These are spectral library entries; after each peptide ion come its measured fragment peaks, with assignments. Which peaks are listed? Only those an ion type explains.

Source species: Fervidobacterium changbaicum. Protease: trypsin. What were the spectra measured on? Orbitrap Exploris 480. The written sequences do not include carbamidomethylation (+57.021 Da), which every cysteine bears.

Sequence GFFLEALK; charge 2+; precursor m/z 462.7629
120.081 100 immonium F
129.102 10 y1-H2O
130.086 7 y1-NH3
147.113 9 y1
157.134 5 internal-AL-CO
177.102 60 a2
185.129 14 internal-AL
205.098 7 b2
233.165 10 internal-FL-CO
260.197 6 y2
261.160 7 internal-FL
314.170 9 internal-LEA
331.235 10 y3
390.202 9 internal-FLE
460.277 8 y4
573.357 14 y5
720.430 17 y6
Confidence in the match: 0.99

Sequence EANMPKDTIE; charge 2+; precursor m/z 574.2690
130.050 32 y1-H2O
148.060 100 y1
173.092 32 a2
183.077 23 b2-H2O
186.088 7 internal-AN
201.087 22 b2
226.155 29 internal-PK
261.146 9 y2
297.119 70 b3-H2O
315.130 40 b3
341.183 13 internal-PKD
428.160 5 b4-H2O
442.229 25 internal-PKDT
605.313 8 y5
684.357 13 y6-H2O
702.365 52 y6
768.334 16 b7-H2O
869.379 24 b8-H2O
887.388 30 b8
Confidence in the match: 0.99

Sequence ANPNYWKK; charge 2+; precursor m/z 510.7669
129.102 54 y1-H2O
130.086 23 y1-NH3
136.076 14 immonium Y
147.112 24 y1
158.092 14 a2
169.061 52 b2-NH3
186.088 60 b2
212.103 40 internal-NP
257.195 15 y2-H2O
275.209 13 y2
375.167 53 internal-PNY
418.225 79 y6++
624.348 22 y4
738.391 33 y5
835.446 100 y6
Confidence in the match: 0.99

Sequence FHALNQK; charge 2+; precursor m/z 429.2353
120.081 89 immonium F
129.102 84 y1-H2O
130.086 23 y1-NH3
147.113 29 y1
257.138 39 a2
275.172 11 y2
285.135 100 b2
292.155 4 b5++
299.172 10 internal-ALN
322.187 6 internal-HAL
347.188 17 y6-NH3++
355.701 91 y6++
356.168 20 b3
372.188 11 y3-NH3
389.213 22 y3
427.227 6 internal-ALNQ
436.232 8 internal-HALN
469.256 8 b4
502.299 17 y4
556.307 13 y5-NH3
565.284 5 b5-H2O
573.336 71 y5
583.302 7 b5
710.393 8 y6
Confidence in the match: 0.99